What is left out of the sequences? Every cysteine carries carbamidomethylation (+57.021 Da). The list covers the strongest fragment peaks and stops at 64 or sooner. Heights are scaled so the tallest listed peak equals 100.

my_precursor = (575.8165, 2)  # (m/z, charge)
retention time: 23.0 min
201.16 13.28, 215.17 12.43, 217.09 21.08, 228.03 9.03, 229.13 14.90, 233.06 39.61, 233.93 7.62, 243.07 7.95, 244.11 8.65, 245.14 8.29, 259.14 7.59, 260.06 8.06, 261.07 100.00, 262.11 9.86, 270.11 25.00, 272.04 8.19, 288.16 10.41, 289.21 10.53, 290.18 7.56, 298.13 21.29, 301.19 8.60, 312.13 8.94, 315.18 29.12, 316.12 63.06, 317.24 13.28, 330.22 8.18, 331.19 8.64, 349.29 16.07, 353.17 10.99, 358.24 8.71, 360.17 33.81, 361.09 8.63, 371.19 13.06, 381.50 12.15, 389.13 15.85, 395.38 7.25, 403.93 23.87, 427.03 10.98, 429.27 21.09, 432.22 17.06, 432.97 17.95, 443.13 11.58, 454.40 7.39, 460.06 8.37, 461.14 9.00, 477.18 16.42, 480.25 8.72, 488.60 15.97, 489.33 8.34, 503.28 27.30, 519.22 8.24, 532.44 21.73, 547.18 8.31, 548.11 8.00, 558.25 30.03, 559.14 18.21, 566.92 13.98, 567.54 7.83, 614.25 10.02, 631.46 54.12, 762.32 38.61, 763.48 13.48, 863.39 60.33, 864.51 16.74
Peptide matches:
* SSLTMQVTKR 0.99
Modified residues: none; Theoretical neutral mass: 1149.6176 Da; Precursor error: +0.7 ppm; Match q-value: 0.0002; Residues the ladder does not order: S2-L3, V7-R10
Interpreted peaks: a3 (260.06) | b3-H2O (270.11) | b3 (288.16) | y5++ (316.12) | b4-H2O (371.19) | b4 (389.13) | y7++ (432.22) | y4 (503.28) | y9++ (532.44) | precursor-H2O++ (566.92) | y5-NH3 (614.25) | y5 (631.46) | y6 (762.32) | y6 13C (763.48) | y7 (863.39) | y7 13C (864.51)

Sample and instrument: The biological material was derived from Bacillus subtilis subsp. subtilis NCIB 3610 = ATCC 6051 = DSM 10. Sample details: strain: NCIB 3610; material: pellicle biofilm cells; time: 28 h. Protease: trypsin. Fragmented by HCD. Low-resolution MS/MS; allow 0.5 m/z on fragment masses.